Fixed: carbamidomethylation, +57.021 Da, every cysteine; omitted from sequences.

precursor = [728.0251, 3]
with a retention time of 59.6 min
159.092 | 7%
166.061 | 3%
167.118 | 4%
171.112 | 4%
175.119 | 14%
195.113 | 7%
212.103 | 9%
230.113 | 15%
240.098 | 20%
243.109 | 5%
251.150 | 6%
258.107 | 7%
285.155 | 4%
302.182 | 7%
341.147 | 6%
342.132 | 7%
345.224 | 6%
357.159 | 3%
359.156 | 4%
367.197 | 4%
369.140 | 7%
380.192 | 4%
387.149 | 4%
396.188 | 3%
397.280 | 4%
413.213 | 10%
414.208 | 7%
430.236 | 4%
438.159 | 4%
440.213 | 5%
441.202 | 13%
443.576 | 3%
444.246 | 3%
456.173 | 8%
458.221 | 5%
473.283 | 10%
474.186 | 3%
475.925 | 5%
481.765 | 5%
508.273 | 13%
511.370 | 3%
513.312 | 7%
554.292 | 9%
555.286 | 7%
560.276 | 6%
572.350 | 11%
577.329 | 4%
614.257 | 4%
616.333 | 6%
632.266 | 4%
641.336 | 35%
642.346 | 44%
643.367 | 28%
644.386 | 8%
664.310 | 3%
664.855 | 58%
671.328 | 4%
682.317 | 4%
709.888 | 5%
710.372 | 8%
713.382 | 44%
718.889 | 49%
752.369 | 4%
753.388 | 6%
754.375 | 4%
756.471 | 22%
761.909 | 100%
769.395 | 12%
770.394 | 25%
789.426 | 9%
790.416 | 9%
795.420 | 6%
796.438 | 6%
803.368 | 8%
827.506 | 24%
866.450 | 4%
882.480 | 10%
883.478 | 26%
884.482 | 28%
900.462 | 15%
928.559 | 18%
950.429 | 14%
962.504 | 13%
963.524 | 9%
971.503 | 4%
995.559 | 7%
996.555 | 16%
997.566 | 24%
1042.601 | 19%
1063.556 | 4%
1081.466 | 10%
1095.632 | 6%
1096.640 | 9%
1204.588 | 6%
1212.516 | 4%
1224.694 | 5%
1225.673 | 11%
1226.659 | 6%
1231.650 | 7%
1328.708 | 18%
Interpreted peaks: W immonium (159.092), y1 (175.119), a2 (230.113), b2-H2O (240.098), b2 (258.107), y3 (345.224), a3 (359.156), internal PPAT (367.197), b3-H2O (369.140), b3 (387.149), b4-H2O (456.173), b4 (474.186), y10^2+ (481.765), y5 (513.312), y13^2+ (616.333), y14^2+ (664.855), y15^2+ (713.382), y16-NH3^2+ (753.388), y16^2+ (761.909), y10 (962.504), y11 (1063.556), y13 (1231.650), y14 (1328.708)
Potential peptides:
- EQESWPPPPATPGASHPAAVR - 0.99
Modified residues: none | Molecular formula: C97H144N28O30 | Monoisotopic mass: 2181.0603 Da | Precursor error: -3.1 ppm | Share of listed intensity explained: 32% | Backbone bonds with an ion: 12 of 20 | Protein match: N-acetylglucosamine-1-phosphodiester alpha-N-acetylglucosaminidase (Nagpa, A0A8C2QPA0) | Organism: Cricetulus griseus | Precursor neutral mass: 2181.053 Da | Order not fixed by the main ion series: E1-Q2, P9-A10, P12-H16, P17-A18, A19-V20
Likely co-fragmented peptide: QTEVLLQPNPSAR, charge 2, m/z 726.89; its peaks: b4 (458.221), y6 (641.336), y7 (769.395), y8 (882.480), y9 (995.559)

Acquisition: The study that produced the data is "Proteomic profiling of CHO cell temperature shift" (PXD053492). organism=Cricetulus griseus. Recorded for this sample: strain: CHO-K1 (monoclonal antibody producing); material: cells; medium: SFM-II; treatment: 37 °C (no shift). Digestion: trypsin. MS/MS on Orbitrap Eclipse, fragmentation by HCD.